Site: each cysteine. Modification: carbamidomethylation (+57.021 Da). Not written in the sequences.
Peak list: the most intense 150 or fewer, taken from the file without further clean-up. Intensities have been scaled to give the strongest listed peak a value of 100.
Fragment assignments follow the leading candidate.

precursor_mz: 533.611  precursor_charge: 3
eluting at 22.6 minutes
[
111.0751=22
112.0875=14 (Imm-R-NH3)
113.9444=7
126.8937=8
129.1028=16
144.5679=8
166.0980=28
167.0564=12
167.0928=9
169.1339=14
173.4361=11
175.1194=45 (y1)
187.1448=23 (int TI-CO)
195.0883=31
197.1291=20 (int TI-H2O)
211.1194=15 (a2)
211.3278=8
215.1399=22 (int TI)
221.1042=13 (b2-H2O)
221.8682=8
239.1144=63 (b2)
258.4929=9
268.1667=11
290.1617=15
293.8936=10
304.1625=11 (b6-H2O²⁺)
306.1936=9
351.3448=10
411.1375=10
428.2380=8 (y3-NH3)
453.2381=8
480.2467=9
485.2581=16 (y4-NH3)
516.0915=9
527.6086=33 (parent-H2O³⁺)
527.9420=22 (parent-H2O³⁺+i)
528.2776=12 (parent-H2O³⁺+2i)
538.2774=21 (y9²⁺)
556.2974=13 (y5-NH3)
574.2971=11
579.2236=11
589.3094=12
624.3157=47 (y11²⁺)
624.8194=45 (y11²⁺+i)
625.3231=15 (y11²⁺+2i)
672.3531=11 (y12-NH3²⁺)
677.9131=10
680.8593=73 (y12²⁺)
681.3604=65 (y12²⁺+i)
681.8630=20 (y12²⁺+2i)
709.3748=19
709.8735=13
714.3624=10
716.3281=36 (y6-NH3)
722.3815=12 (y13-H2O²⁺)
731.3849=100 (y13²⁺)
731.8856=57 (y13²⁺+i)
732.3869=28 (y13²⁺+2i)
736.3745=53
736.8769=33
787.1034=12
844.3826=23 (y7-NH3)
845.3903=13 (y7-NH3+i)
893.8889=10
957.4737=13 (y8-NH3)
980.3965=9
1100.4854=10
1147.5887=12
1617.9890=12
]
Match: HTITATLQCAGNRR [fairly high]
Modified residues: only the fixed ones
Intensity explained: 64%
Bond coverage: 5 of 13
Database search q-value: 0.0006
Measured neutral mass: 1597.811 Da

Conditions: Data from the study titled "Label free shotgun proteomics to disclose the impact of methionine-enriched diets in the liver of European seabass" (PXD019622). Origin (species): Dicentrarchus labrax. European seabass juveniles were fed plant-based diets with four dietary methionine levels (0.77%, 1%, 1.36% and 1.66% w/w; 1% is the reference diet) for 85 days in triplicate tanks. Liver proteomes of three fish per tank (nine per diet) were compared by label-free shotgun proteomics to assess the hepatic response to methionine supplementation. The digestion used trypsin. Run on Q Exactive.